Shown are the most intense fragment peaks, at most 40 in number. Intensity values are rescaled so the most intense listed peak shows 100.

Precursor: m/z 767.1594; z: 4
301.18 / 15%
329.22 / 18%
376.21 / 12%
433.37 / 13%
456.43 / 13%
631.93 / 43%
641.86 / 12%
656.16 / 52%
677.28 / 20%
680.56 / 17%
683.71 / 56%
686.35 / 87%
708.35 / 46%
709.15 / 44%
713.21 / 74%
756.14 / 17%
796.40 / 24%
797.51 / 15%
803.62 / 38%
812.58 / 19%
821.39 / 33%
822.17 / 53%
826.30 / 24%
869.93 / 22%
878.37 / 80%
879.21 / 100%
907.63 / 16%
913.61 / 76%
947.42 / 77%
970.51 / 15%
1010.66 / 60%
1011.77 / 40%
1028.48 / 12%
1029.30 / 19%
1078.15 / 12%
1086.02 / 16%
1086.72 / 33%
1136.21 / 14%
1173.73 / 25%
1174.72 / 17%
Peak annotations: y1 (376.21) | y5^2+ (456.43) | y9^2+ (708.35) | y11^2+ (821.39) | y12^2+ (878.37) | y13^2+ (947.42) | y13^3+ (631.93) | y14^2+ (1028.48) | y14^3+ (686.35) | y15^2+ (1086.02) | y21^3+ (913.61) | b1 (329.22) | b5 (683.71) | b6 (796.40) | b8 (1010.66) | b9 (1173.73) | b10^2+ (656.16) | b11^2+ (713.21) | b13^2+ (826.30) | b17^2+ (1078.15) | y11-H2O^2+ (812.58) | a1 (301.18) | b6 M+1 (797.51) | b8 M+1 (1011.77) | b9 M+1 (1174.72)
Candidate: [TMT6plex]-VPSGLIVDYHNLLSQC[Carbamidomethyl]EESYRK[TMT6plex] (firm)
Mods: a TMT 6/10/11-plex tag on the N-terminus, carbamidomethylation on C16 and a TMT 6/10/11-plex tag on K22
Molecular formula: C130[13C]8H219N33[15N]2O41S
Matched intensity: 69%
Cleavages seen: 11 of 21
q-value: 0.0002
Neutral mass: 3064.608 Da
Order not shown by the fragments: P2-L5, S14-E17, E18-R21

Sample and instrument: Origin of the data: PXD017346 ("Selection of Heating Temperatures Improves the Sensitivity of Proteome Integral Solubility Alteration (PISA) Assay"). Sample: Homo sapiens. The study evaluates how the choice of heating temperatures affects the sensitivity of the proteome integral solubility alteration (PISA) thermal shift assay. Human cell line lysate was treated with a ligand (here 10 mM NAD) or control, heated at selected temperatures (52 and 54 °C), and the soluble fractions were compared by TMT-based quantitative proteomics. Lysates reduced (TCEP), alkylated (iodoacetamide), SP3 on-bead Lys-C/trypsin digestion, TMT labelling, pooling, high-pH reversed-phase fractionation into 24 fractions; LC-MS/MS with FAIMS on Orbitrap Fusion. Experimental condition: material: cell line lysate. The peptides come from proteins digested with trypsin. Instrument: Orbitrap Fusion (fragmentation by CID). Fragment m/z values are accurate only to about 0.5.